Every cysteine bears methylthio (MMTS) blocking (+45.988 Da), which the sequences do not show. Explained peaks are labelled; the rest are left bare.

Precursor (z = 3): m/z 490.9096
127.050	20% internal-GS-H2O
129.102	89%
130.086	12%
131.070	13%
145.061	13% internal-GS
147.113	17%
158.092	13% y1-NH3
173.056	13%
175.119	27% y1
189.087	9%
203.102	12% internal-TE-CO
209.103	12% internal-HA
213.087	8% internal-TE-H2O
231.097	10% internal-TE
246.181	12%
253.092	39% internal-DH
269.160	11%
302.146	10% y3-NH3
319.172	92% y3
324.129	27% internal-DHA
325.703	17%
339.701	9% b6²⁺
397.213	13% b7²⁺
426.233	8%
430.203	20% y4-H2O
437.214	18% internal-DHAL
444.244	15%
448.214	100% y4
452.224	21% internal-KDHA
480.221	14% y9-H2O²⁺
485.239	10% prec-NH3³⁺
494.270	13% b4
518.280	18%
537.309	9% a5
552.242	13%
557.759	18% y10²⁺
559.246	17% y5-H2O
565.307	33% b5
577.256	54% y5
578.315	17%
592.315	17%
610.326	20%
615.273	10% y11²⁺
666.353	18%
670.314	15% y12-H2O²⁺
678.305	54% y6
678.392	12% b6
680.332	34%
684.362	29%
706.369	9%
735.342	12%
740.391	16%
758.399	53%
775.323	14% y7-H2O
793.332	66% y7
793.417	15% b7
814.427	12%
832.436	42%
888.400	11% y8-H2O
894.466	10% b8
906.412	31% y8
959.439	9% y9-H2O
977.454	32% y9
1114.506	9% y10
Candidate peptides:
- IKDHALDTEEGSR, 0.99
Mods: none | Elemental formula: C60H99N19O24 | Monoisotopic mass: 1469.7110 Da | Error: -2.8 ppm | Intensity explained: 64% | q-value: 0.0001 | Neutral mass: 1469.707 Da

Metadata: The sample is from Marchantia polymorpha. The digest was prepared with trypsin. Fragmentation by HCD; spectra measured on Orbitrap Exploris 480.